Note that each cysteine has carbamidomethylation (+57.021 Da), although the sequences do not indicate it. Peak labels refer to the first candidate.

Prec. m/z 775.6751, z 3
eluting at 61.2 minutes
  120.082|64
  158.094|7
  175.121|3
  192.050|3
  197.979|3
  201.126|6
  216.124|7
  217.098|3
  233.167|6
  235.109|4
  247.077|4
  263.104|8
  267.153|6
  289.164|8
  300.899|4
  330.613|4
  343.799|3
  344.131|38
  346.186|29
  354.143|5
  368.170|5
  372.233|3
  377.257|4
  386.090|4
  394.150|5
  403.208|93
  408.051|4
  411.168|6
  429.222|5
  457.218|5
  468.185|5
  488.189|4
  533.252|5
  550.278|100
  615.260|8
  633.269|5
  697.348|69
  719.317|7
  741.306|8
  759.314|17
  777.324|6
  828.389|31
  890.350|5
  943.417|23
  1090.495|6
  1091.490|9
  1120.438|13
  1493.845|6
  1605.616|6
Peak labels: 175.121 y1, 289.164 y3, 346.186 y4, 403.208 y5, 550.278 y6, 697.348 y7, 828.389 y8, 943.417 y9, 1090.495 y10, 158.094 y1-NH3, 533.252 y6-NH3, 217.098 int SF-H2O, 235.109 int SF, 247.077 int MD, 263.104 int FD, 344.131 int PMD, 394.150 int FDM, 457.218 int PMDI, 719.317 int PMDIFD, 120.082 immonium F
Assignment: [+42.0106]-SGSPSFSSPMDIFDMFFGGGGR
Estimated probability: 0.90
Also possible: -
Modifications: acetylation on the N-terminus
Calculated mass: 2323.9878 Da
Observed mass: 2324.003 Da
Stretches of unproven order: S1-I12

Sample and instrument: Material from Homo sapiens was analysed. The method of fragmentation was HCD.